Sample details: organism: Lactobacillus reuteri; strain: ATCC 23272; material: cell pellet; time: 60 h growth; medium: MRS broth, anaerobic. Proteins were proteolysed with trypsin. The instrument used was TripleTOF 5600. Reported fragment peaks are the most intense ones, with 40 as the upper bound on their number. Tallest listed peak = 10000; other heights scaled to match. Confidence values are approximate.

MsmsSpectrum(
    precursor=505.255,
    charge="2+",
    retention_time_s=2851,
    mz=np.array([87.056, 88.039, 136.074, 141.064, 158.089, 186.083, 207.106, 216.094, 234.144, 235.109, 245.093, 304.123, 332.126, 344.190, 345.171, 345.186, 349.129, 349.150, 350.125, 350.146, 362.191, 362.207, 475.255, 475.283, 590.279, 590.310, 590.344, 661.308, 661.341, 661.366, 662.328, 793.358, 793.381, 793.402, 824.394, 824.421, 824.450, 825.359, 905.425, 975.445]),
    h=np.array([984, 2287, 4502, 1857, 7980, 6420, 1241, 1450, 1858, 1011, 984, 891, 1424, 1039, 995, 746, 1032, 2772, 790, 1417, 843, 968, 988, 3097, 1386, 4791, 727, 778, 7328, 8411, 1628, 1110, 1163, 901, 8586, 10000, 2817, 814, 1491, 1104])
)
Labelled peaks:
y2 +SK 234.144
y3 +Q 362.207
y4 +L 475.283
y5 +D 590.310
y6 +A 661.341
y7 +Y 824.421
b2 +NA 186.083
b3 +Y 349.150
y3-H2O 344.190
y3-NH3 345.171
b3-NH3 332.126
a1 87.056
a2 158.089
internal QS 216.094
internal AY 235.109
imm. D 88.039
imm. Y 136.074
Candidate sequences:
* NAYADLQSK (0.99)
PTMs: none
Monoisotopic mass: 1008.4876 Da
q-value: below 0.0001
Species: Limosilactobacillus reuteri
Precursor neutral mass: 1008.495 Da